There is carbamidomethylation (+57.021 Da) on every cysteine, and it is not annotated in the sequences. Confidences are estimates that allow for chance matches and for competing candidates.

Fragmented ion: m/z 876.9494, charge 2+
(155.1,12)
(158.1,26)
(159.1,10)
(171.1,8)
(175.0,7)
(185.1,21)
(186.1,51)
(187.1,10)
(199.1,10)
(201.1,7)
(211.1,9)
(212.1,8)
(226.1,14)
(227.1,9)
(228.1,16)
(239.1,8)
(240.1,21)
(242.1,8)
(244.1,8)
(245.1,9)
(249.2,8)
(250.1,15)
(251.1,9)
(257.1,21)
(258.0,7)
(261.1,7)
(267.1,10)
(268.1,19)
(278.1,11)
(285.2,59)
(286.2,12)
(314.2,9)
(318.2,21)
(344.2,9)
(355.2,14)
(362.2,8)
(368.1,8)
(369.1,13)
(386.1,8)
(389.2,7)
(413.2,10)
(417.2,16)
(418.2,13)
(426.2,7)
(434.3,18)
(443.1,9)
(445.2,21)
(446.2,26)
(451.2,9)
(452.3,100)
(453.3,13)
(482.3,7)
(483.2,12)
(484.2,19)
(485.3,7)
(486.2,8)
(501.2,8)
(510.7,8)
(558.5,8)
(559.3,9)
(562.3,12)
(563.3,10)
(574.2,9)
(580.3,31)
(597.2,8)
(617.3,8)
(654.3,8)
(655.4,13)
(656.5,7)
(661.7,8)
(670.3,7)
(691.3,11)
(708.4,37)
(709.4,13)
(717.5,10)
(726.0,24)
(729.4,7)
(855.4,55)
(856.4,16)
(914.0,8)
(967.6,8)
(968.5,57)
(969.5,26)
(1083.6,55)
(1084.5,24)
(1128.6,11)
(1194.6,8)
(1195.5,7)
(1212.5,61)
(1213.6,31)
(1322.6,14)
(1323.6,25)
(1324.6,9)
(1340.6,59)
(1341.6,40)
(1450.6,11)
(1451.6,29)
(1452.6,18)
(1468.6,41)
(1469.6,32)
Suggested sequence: NAVQQEDLFQQPGLR[Label:13C(6)15N(4)] (0.99)
Mods: a heavy SILAC label on R15 | Formula: C69[13C]6H119N19[15N]4O25 | Calculated mass: 1751.8830 Da | Intensity explained: 57% | Source protein: Type II inositol 1,4,5-trisphosphate 5-phosphatase (INPP5B, P32019) | Measured neutral mass: 1751.884 Da | Order not shown by the fragments: N1-A2, G13-L14
Annotated peaks:
a(2): 158.1
y(1): 185.1
b(2): 186.1
a(3): 257.1
b(3)-H2O: 267.1
b(3)-NH3: 268.1
b(3): 285.2
y(3): 355.2
b(4): 413.2
y(4)-H2O: 434.3
y(4): 452.3
y(4) isotope: 453.3
y(5)-H2O: 562.3
y(5): 580.3
y(11)-H2O++: 661.7
b(6): 670.3
y(6)-NH3: 691.3
y(6): 708.4
y(6) isotope: 709.4
y(7): 855.4
y(7) isotope: 856.4
y(8): 968.5
y(8) isotope: 969.5
y(9): 1083.6
y(9) isotope: 1084.5
y(10)-H2O: 1194.6
y(10): 1212.5
y(10) isotope: 1213.6
y(11): 1340.6
y(11) isotope: 1341.6
y(12): 1468.6
y(12) isotope: 1469.6

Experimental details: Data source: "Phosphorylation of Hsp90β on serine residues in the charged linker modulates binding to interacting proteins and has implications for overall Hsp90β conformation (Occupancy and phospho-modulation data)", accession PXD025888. The biological material was derived from Homo sapiens. Data acquired on Orbitrap Fusion. Expect fragment mass errors of up to 0.5 m/z.